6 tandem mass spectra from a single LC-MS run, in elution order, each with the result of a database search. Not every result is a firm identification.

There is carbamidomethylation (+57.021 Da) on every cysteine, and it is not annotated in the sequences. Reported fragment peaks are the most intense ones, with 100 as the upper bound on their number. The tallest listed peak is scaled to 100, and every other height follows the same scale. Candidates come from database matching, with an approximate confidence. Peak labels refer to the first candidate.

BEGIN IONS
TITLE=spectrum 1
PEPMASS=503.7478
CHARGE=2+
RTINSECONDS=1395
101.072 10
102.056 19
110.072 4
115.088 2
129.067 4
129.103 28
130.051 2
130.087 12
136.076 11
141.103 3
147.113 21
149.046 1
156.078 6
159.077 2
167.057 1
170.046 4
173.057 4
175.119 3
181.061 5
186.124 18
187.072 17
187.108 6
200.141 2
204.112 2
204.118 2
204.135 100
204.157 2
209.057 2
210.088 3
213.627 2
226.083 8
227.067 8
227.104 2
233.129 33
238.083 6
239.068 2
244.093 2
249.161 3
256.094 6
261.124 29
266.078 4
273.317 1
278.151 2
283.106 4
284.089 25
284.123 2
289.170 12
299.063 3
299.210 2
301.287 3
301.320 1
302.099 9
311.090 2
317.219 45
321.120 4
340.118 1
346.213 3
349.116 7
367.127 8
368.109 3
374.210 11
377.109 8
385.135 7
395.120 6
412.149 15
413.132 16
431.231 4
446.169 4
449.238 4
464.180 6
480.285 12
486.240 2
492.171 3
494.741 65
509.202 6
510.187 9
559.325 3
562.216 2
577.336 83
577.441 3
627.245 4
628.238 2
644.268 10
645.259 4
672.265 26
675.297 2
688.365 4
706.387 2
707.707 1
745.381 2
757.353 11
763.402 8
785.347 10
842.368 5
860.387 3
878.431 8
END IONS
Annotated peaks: 147.113: y1, 204.135: y2, 317.219: y3, 480.285: y4, 577.336: y5, 289.170: y5^2, 706.387: y6, 763.402: y7, 878.431: y8, 244.093: b2, 860.387: b8, 129.103: y1-H2O, 130.087: y1-NH3, 186.124: y2-H2O, 187.108: y2-NH3, 299.210: y3-H2O, 688.365: y6-H2O, 745.381: y7-H2O, 226.083: b2-H2O, 227.067: b2-NH3, 283.106: b3-H2O, 284.089: b3-NH3, 412.149: b4-H2O, 413.132: b4-NH3, 509.202: b5-H2O, 510.187: b5-NH3, 672.265: b6-H2O, 785.347: b7-H2O, 842.368: b8-H2O, 101.072: a1, 494.741: precursor-H2O^2, 159.077: int GE-CO, 173.057: int N[Deamidated]G, 187.072: int GE, 227.104: int EP, 233.129: int PY-CO, 261.124: int PY, 284.123: int GEP, 302.099: int N[Deamidated]GE, 374.210: int PYI, 431.231: int PYIG, 102.056: immonium E, 136.076: immonium Y
Shortlist:
#1 QN[Deamidated]GEPYIGK [very high]
Calculated mass: 1005.4767 Da; Protein match: Cartilage intermediate layer protein 1 (CILP, O75339); Taxon: Homo sapiens

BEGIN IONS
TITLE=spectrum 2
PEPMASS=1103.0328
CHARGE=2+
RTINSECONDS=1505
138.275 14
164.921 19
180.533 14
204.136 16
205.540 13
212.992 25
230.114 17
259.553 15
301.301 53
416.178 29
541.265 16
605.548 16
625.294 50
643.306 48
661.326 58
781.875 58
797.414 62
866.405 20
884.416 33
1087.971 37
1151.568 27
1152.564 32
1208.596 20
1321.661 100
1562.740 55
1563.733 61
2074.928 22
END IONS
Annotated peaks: 204.136: y2, 797.414: y9, 1151.568: y13, 1208.596: y14, 1321.661: y15, 661.326: y15^2, 1562.740: y18, 781.875: y18^2, 416.178: b5, 643.306: b8, 884.416: b11, 625.294: b8-H2O, 866.405: b11-H2O, 230.114: int TGA, 1152.564: y13 M+1, 1563.733: y18 M+1
Shortlist:
#1 GETGAVGAP[Oxidation]GAP[Oxidation]GPP[Oxidation]GSP[Oxidation]GPAGPTGK [very low]

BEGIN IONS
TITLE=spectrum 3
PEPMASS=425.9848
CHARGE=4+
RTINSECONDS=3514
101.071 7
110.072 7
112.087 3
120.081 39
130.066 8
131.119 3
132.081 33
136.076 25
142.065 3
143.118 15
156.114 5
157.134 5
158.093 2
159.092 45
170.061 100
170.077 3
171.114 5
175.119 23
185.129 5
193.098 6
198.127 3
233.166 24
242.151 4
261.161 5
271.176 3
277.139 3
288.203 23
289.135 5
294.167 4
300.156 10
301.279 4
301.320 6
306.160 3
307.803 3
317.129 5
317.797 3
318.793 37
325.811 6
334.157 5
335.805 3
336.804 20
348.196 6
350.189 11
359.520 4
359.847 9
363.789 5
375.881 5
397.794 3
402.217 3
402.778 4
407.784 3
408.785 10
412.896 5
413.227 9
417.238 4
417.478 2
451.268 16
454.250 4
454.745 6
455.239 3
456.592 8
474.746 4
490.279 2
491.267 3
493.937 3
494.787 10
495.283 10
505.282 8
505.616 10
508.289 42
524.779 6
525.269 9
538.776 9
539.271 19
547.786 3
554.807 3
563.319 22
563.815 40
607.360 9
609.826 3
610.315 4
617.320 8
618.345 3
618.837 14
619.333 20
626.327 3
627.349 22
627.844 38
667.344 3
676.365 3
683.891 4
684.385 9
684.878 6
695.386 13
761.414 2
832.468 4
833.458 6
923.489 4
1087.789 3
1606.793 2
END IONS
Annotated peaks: 175.119: y1, 288.203: y2, 451.268: y3, 508.289: y4, 607.360: y5, 833.458: y7, 495.283: y8^2, 563.815: y9^2, 627.844: y10^2, 684.385: y11^2, 456.592: y11^3, 505.616: y12^3, 334.157: b2, 547.786: b8^2, 158.093: y1-NH3, 271.176: y2-NH3, 490.279: y4-H2O, 491.267: y4-NH3, 619.333: y10-NH3^2, 474.746: b7-NH3^2, 538.776: b8-H2O^2, 539.271: b8-NH3^2, 617.320: b10-NH3^2, 306.160: a2, 233.166: int FL-CO, 242.151: int LQ, 261.161: int FL, 294.167: int HR, 101.071: immonium Q, 110.072: immonium H, 112.087: immonium R-NH3, 120.081: immonium F, 136.076: immonium Y, 159.092: immonium W
Shortlist:
#1 WFLQHRPQ[Deamidated]VGYIR [high]
#2 WFLQ[Deamidated]HRPQVGYIR [very low]
Calculated mass: 1699.8947 Da

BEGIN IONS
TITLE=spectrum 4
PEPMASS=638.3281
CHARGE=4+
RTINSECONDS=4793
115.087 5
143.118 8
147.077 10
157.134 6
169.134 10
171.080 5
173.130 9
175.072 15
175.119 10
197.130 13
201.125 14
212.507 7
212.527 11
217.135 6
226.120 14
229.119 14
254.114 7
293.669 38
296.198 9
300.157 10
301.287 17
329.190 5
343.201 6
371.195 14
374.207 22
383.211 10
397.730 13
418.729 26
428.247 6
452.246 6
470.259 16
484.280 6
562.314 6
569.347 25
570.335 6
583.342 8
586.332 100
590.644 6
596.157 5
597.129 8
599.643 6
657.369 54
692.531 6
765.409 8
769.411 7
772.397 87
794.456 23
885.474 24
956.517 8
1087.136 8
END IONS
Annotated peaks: nothing assigned
Shortlist: no confident match

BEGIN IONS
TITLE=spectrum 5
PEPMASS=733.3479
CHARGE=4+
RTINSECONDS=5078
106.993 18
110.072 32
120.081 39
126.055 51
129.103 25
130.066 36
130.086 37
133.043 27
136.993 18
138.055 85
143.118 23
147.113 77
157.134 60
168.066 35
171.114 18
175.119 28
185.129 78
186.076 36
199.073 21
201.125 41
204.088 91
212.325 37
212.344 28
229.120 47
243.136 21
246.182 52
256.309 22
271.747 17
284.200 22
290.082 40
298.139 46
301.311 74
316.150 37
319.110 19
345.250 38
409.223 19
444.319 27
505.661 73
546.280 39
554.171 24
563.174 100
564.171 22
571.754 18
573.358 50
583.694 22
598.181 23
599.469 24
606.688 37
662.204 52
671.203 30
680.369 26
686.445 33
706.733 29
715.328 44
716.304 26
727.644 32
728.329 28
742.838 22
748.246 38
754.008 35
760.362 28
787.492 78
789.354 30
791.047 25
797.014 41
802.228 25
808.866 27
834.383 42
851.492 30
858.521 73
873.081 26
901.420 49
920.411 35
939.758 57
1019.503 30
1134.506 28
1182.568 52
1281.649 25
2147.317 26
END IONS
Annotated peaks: 175.119: y1, 409.223: y3, 546.280: y4, 789.354: y6, 920.411: y7, 1134.506: y9, 808.866: y13^2, 715.328: y17^3, 834.383: y20^3, 229.120: b2, 316.150: b3, 901.420: b8, 298.139: b3-H2O, 201.125: a2, 110.072: immonium H, 120.081: immonium F
Shortlist:
#1 IDSLLEN[Deamidated]DRQQTHMLDVMQDHFSR with an M+1 precursor [moderate]
#2 IDSLLENDRQ[Deamidated]QTHMLDVMQDHFSR with an M+1 precursor [very low]

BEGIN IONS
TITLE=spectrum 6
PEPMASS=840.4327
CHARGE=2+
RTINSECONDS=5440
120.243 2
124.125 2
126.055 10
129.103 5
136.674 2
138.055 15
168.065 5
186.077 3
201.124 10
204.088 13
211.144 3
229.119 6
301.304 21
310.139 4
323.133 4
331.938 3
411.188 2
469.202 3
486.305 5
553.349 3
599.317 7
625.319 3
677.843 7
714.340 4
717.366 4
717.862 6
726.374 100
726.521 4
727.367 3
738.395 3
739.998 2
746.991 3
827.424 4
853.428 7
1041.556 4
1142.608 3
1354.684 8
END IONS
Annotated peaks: 599.317: y5, 714.340: y6, 827.424: y7, 1041.556: y9, 1142.608: y10, 1354.684: y12, 677.843: y12^2, 726.374: y13^2, 229.119: b2, 853.428: b8, 129.103: y1-H2O, 469.202: y4-NH3, 717.366: y13-H2O^2, 717.862: y13-NH3^2, 201.124: a2, 211.144: int LP, 310.139: int PPD, 411.188: int PPDT, 625.319: int PPDTTL
Shortlist:
#1 DLPPDTTLLDLQN[Ammonia-loss]NK [very low]
#2 DLPPDTTLLDLQNN[Ammonia-loss]K [very low]
#3 DLPPDTTLLDLQ[Ammonia-loss]NNK [very low]

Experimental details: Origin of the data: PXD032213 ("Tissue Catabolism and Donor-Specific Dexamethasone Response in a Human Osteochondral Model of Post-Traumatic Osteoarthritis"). The sample analysed here came from Homo sapiens. An ex vivo human osteochondral explant model of post-traumatic osteoarthritis was used to study how injury plus inflammatory cytokines, with or without dexamethasone, affect cartilage and bone catabolism, and to find biomarkers of disease and drug response. Explants from several donors were left untreated, given dexamethasone, injured and exposed to TNF-alpha/IL-6/sIL-6R, or injured plus cytokines plus dexamethasone for 21 days. Pooled culture medium and cartilage tissue were analysed by label-free proteomics. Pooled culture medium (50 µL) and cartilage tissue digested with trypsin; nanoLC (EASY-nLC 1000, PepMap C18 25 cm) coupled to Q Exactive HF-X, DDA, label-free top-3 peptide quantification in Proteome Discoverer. Recorded for this sample: material: articular cartilage; clinical group: normal (Collins grade 0-1); treatment: no treatment; time: 21 days culture; medium: low-glucose phenol red-free DMEM. Protein cleavage by trypsin. Note that the data were acquired on Q Exactive HF-X with HCD fragmentation.